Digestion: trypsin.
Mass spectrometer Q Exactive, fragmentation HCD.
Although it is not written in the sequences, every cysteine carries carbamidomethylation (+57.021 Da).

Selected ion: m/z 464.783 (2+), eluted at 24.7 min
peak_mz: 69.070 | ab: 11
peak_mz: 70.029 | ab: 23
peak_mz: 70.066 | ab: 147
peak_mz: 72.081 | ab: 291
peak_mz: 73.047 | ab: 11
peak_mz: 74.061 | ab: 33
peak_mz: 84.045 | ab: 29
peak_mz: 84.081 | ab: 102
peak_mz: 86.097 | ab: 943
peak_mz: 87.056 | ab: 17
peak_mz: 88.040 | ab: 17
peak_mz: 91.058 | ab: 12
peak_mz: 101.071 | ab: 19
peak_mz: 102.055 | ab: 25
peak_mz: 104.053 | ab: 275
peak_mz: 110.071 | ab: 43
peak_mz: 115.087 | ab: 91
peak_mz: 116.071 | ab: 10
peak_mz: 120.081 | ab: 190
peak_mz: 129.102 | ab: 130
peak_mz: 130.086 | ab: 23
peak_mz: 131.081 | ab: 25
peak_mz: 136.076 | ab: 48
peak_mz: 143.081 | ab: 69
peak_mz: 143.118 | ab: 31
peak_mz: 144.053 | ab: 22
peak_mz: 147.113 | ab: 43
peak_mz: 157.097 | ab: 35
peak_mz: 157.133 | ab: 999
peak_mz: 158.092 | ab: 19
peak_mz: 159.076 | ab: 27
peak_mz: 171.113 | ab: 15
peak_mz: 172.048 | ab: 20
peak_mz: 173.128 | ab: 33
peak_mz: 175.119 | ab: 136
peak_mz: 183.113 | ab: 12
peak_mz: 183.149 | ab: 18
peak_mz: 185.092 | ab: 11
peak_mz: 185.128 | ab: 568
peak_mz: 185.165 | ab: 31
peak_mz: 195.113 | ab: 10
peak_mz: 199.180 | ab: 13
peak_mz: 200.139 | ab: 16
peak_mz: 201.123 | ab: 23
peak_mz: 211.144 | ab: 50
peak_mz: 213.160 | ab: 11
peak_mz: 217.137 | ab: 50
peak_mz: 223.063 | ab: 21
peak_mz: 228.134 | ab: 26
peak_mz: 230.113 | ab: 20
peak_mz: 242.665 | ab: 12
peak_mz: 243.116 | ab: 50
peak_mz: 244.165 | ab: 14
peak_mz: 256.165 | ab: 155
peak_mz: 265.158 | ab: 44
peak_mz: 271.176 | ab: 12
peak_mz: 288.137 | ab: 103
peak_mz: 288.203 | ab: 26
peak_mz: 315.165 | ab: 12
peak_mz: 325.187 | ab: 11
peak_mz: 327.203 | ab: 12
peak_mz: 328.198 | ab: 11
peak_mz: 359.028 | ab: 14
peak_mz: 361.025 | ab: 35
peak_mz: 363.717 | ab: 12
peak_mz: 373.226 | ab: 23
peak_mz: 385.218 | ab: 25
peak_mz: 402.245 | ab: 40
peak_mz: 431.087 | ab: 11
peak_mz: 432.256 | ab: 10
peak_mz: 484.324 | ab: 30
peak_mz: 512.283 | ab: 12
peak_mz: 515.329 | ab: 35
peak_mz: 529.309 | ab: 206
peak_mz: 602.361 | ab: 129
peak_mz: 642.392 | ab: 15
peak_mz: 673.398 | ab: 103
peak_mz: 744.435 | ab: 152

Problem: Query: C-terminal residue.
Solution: R, that is, arginine.

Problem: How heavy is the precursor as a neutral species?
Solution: Take the m/z, subtract 1.00728, multiply what remains by 2, and you get 927.551 Da.

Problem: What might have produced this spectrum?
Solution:
1) ALAASINLR, almost certain, 99%

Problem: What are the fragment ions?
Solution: 157.13 (a2), 86.10 (immonium L/I), 185.13 (b2), 256.17 (b3), 744.44 (y7), 175.12 (y1), 602.36 (y5), 673.40 (y6), 115.09 (internal AA-CO), 143.08 (internal AA), 402.25 (y3), 515.33 (y4), 173.13 (internal SI-CO), 159.08 (internal AS), 228.13 (internal IN), 288.20 (y2), 385.22 (y3-NH3), 131.08 (internal AS-CO), 201.12 (internal SI), 230.11 (internal AAS), 158.09 (y1-NH3), 87.06 (immonium N), 200.14 (internal IN-CO), 315.17 (internal SIN), 327.20 (b4), 183.11 (internal SI-H2O), 271.18 (y2-NH3), 363.72 (y7-H2O 2+), 328.20 (y6-H2O 2+)
Likely co-fragmented peptide: VGMIPASVR/2 at m/z 465.27, with 157.10 (b2), 288.14 (b3), 432.26 (y4), 529.31 (y5), 642.39 (y6)